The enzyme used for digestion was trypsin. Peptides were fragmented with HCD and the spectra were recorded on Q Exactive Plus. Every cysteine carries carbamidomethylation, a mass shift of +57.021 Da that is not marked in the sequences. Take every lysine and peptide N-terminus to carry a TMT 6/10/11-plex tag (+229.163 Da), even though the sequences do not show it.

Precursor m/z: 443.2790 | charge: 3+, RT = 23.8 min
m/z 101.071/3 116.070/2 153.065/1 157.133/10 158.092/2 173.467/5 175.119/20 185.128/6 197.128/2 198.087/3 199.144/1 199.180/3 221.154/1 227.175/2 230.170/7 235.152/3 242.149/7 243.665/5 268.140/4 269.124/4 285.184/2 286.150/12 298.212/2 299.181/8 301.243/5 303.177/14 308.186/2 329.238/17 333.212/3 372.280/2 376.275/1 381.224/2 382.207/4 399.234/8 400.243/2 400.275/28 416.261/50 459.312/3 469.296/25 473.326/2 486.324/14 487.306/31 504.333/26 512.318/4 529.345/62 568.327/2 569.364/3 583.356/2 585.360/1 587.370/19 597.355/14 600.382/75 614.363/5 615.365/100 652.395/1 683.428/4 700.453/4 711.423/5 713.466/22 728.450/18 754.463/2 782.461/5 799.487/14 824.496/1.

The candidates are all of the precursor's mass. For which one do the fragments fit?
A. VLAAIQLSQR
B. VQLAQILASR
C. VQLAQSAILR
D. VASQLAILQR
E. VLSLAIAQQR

Answer: D
Series b and y, matched ions: 3 for A, 2 for B, 2 for C, 12 for D and 9 for E.

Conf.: 0.99
Ion assignments: 101.071 -> Q immonium, 157.133 -> int(LA-CO), 158.092 -> y1-NH3, 175.119 -> y1, 185.128 -> int(LA), 199.180 -> int(IL-CO), 227.175 -> int(IL), 230.170 -> intact tag, 242.149 -> int(QL), 286.150 -> y2-NH3, 298.212 -> int(LAI), 301.243 -> a1, 303.177 -> y2, 329.238 -> b1, 372.280 -> a2, 399.234 -> y3-NH3, 400.275 -> b2, 416.261 -> y3, 459.312 -> a3, 469.296 -> b3-H2O, 487.306 -> b3, 512.318 -> y4-NH3, 529.345 -> y4, 583.356 -> y5-NH3, 587.370 -> a4, 597.355 -> b4-H2O, 600.382 -> y5, 615.365 -> b4, 700.453 -> a5, 711.423 -> b5-NH3, 713.466 -> y6, 728.450 -> b5, 782.461 -> b6-NH3, 799.487 -> b6, 824.496 -> y7-NH3